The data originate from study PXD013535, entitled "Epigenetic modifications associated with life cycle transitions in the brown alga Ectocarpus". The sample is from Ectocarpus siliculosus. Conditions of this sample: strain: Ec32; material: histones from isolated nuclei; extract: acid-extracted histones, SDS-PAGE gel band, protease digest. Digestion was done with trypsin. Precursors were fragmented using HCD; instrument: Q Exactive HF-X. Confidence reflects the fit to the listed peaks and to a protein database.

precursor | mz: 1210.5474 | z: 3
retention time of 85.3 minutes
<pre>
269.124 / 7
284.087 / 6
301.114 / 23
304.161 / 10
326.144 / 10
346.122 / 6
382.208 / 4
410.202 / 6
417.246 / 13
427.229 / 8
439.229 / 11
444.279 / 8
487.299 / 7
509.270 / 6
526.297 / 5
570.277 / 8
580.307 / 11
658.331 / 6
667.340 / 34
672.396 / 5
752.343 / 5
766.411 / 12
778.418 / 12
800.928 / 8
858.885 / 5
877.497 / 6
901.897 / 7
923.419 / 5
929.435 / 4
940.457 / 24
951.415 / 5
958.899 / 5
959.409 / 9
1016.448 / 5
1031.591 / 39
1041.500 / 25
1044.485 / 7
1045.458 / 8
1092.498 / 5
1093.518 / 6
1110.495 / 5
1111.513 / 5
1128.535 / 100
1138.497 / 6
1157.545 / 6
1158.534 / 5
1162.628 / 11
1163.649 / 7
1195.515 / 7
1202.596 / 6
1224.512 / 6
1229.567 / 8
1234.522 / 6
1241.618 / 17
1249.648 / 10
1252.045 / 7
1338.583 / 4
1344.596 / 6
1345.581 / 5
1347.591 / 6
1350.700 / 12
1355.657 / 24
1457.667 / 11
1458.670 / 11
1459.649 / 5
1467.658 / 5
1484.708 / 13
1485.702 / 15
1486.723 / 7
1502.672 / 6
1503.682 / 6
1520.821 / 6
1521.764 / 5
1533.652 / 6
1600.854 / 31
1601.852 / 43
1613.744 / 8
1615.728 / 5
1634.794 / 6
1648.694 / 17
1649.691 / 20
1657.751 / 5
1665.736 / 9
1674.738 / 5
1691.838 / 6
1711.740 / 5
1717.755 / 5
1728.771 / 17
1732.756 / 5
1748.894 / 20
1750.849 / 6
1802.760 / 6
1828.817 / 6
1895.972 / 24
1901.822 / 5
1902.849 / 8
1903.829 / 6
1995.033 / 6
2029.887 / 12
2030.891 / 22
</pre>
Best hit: NGEPLFSSHM[Oxidation]LDLSEEVDEENISTC[Propionamide]VSYLER
Estimated confidence: 75%
Other contenders: NGEPLFSSH[Oxidation]MLDLSEEVDEENISTC[Propionamide]VSYLER (prob. 10%); NGEP[Oxidation]LFSSHMLDLSEEVDEENISTC[Propionamide]VSYLER (prob. 5%)
Localization is not certain.
Peaks accounted for, taking the likeliest candidate: b3-NH3 284.087 | b3 301.114 | y2 304.161 | internal SEE 346.122 | y3 417.246 | y4 580.307 | y5 667.340 | y6 766.411 | b16^2 901.897 | y7-NH3 923.419 | y7 940.457 | y8 1041.500 | y9-NH3 1111.513 | y9 1128.535 | b11 1229.567 | y10 1241.618 | b12 1344.596 | b24^2 1345.581 | y11 1355.657 | b13 1457.667 | b13 isotope 1458.670 | y12-NH3 1467.658 | y12 1484.708 | y12 isotope 1485.702 | y13 1613.744 | y14-NH3 1711.740 | y14 1728.771 | b16 1802.760